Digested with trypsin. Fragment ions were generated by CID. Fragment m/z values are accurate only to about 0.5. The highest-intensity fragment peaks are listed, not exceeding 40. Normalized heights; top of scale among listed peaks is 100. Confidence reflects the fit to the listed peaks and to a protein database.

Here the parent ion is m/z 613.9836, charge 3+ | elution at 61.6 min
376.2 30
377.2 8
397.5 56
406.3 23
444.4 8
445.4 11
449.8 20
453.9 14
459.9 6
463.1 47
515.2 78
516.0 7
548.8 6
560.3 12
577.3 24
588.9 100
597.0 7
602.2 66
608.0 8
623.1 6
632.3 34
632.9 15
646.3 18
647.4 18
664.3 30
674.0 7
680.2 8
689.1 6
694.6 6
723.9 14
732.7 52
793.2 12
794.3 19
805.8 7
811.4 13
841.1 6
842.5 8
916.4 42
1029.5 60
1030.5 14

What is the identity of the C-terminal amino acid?
The residue is lysine (K).

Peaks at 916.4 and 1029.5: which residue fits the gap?
A residue mass of 113.1, that of leucine or isoleucine (L/I), matches the observed gap of 113.1.

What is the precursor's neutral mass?
Computed: 1838.929 Da. Method: (m/z − 1.00728) × 3.

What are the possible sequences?
[+229.1629]-EFC[+57.0215]SYIFSNSK[+229.1629] (secure, 99%)

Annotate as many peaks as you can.
376.2  y_1+
577.3  y_3+
664.3  y_4+
811.4  y_5+
406.3  y_5++
916.4  b_5+
1029.5  b_6+
515.2  b_6++
588.9  b_7++
632.3  b_8++
732.7  b_10++
560.3  y_3-NH3+
646.3  y_4-H2O+
453.9  y_6-H2O++
449.8  b_5-H2O++
680.2  b_9-H2O++
723.9  b_10-H2O++
463.1  y_2+ or y_6++
608.0  precursor-H2O+++
377.2  y_1+ isotope
1030.5  b_6+ isotope

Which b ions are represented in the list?
b5, b6, b7, b8 and b10.

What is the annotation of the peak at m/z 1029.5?
Identity of m/z 1029.5: b_6+ - the first 6 residues (EFCSYI), charge 1+.

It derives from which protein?
Guanylate-binding protein 7 (Gbp7, Q91Z40, Mus musculus), residues 267 to 277.